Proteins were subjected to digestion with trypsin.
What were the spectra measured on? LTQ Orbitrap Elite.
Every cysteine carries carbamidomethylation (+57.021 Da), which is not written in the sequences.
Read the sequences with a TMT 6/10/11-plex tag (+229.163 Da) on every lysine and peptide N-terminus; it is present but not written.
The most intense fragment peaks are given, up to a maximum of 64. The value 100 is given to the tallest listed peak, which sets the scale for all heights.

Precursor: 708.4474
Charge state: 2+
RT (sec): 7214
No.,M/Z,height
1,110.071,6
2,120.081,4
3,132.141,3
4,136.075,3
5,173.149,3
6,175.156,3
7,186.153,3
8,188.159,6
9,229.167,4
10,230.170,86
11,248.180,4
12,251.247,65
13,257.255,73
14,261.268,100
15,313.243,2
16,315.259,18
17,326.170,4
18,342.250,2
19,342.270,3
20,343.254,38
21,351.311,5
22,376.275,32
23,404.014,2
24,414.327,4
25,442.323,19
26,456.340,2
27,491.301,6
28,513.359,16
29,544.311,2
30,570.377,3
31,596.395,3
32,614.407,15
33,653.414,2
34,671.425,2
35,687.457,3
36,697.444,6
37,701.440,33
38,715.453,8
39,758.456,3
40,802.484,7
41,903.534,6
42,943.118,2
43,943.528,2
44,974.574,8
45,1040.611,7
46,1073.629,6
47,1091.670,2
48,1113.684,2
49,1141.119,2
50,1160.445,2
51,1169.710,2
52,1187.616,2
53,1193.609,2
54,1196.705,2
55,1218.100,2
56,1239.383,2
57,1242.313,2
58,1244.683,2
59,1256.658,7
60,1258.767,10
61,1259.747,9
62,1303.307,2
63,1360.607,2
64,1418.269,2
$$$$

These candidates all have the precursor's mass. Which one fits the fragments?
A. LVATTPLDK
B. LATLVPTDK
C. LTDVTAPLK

A: LVATTPLDK. How many b and y ions does each candidate match? 13 for A, 5 for B and 4 for C.

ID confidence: 99%
Labelled peaks:
- 376.275: y1
- 491.301: y2
- 701.440: y4
- 802.484: y5
- 903.534: y6
- 974.574: y7
- 1073.629: y8
- 343.254: b1
- 442.323: b2
- 513.359: b3
- 614.407: b4
- 715.453: b5
- 1040.611: b8
- 596.395: b4-H2O
- 697.444: b5-H2O
- 315.259: a1
- 414.327: a2
- 687.457: a5
- 326.170: int PLD
- 230.170: cleaved tag